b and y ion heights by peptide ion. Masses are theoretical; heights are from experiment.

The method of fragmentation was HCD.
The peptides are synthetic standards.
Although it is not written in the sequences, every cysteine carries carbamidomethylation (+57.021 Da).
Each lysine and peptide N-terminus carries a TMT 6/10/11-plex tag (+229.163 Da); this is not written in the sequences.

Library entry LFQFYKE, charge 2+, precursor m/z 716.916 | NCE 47
343.2543 999 b1
490.3227 579 b2
505.3183 260 y2
618.3813 589 b3
668.3817 190 y3
765.4497 170 b4
815.4501 110 y4
928.5130 50 b5
943.5087 40 y5
1090.5770 30 y6

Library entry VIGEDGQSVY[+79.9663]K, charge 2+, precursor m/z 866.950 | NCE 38
329.2386 999 b1
376.2757 330 y1
442.3227 400 b2
499.3441 130 b3
619.3054 260 y2
628.3867 160 b4
718.3738 100 y3
743.4137 440 b5
800.4351 60 b6
805.4058 170 y4
928.4937 100 b7
990.4859 240 y6
1015.5258 80 b8
1105.5128 40 y7
1114.5941 50 b9
1291.5769 60 y9
1357.6238 20 b10
1404.6609 50 y10

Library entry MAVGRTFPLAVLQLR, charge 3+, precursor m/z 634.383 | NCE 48
175.1190 999 y1
288.2030 130 y2
361.2107 360 b1
372.7230 180 b5^2
416.2616 90 y3
423.2469 40 b6^2
432.2478 539 b2
496.7811 150 b7^2
529.3456 110 y4
531.3162 280 b3
545.3074 100 b8^2
588.3377 210 b4
601.8495 250 b9^2
628.4141 80 y5
637.3680 380 b10^2
686.9023 90 b11^2
699.4512 210 y6
735.4512 10 y13^2
743.4443 30 b12^2
744.4388 10 b5
770.9697 20 y14^2
812.5353 100 y7
909.5880 260 y8
992.5549 10 b7
1056.6564 50 y9
1089.6077 20 b8
1157.7041 40 y10
1273.7289 20 b10

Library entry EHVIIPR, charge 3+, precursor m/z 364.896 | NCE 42
175.1190 430 y1
248.6395 70 b2^2
272.1717 420 y2
359.2128 999 b1
385.2558 180 y3
496.2717 500 b2
498.3398 270 y4
595.3401 30 b3
597.4083 30 y5

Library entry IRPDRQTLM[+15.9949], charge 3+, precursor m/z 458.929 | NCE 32
166.0532 160 y1
250.1813 90 b2^2
343.2543 20 b1
356.2212 999 b4^2
434.2717 30 b5^2
498.3010 10 b6^2
548.8249 30 b7^2
605.3669 70 b8^2
664.3447 200 y5
711.4351 20 b4
779.3716 10 y6
876.4244 10 y7

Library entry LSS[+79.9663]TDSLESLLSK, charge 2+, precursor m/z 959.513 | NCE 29
343.2543 699 b1
376.2757 649 y1
430.2863 300 b2
463.3078 749 y2
576.3918 480 y3
776.5079 659 y5
813.3593 669 b5
905.5505 330 y6
1013.4754 130 b7
1105.6666 999 y8
1142.5179 200 b8
1220.6936 160 y9
1321.7412 539 y10